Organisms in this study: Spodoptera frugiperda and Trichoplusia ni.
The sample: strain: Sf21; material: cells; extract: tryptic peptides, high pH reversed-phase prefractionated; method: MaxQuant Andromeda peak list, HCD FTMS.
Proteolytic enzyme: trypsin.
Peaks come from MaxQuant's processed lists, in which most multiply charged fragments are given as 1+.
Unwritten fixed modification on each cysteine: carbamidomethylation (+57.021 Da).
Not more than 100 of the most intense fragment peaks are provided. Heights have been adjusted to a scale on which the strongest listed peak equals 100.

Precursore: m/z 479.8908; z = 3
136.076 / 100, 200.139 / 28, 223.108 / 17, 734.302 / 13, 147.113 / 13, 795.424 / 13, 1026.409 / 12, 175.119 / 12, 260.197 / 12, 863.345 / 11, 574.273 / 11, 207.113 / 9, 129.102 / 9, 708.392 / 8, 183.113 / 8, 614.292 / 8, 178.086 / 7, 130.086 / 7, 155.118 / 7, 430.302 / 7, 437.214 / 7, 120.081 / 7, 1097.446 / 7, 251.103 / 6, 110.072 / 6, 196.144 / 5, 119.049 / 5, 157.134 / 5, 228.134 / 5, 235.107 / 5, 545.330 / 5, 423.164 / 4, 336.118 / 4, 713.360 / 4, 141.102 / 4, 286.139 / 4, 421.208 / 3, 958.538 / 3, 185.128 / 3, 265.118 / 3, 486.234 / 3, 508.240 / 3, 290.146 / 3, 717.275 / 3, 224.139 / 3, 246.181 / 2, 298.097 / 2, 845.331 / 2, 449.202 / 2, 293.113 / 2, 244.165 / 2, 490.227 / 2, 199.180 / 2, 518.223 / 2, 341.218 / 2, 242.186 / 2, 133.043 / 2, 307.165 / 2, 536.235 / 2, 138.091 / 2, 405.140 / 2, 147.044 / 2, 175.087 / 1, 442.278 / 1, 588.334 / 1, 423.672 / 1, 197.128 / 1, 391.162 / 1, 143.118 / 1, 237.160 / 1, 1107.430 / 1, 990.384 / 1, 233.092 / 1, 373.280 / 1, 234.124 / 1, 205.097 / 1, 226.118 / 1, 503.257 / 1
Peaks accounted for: 110.07 -> H immonium | 120.08 -> F immonium | 133.04 -> C(cam) immonium | 136.08 -> Y immonium | 157.13 -> int(LA-28) | 175.12 -> y1 | 185.13 -> int(LA) | 200.14 -> a2 | 207.11 -> int(AY-28) | 228.13 -> b2 | 235.11 -> int(AY) | 265.12 -> int(YE-28) | 290.15 -> y2 | 293.11 -> int(YE) | 298.10 -> int(CH) | 341.22 -> b3 | 437.21 -> y3 | 574.27 -> y4 | 717.28 -> y5-17 | 734.30 -> y5 | 845.33 -> y6-18 | 863.35 -> y6 | 1026.41 -> y7 | 1097.45 -> y8
Assignment: NLLAYECHFDR (prob. 0.99)
Modifications: only the fixed ones
Calculated mass: 1436.6507 Da
Mass error: -0.1 ppm
Matched intensity: 55%
Cleavages seen: 9 of 10
Neutral mass: 1436.651 Da
Order not fixed by the main ion series: N1-L2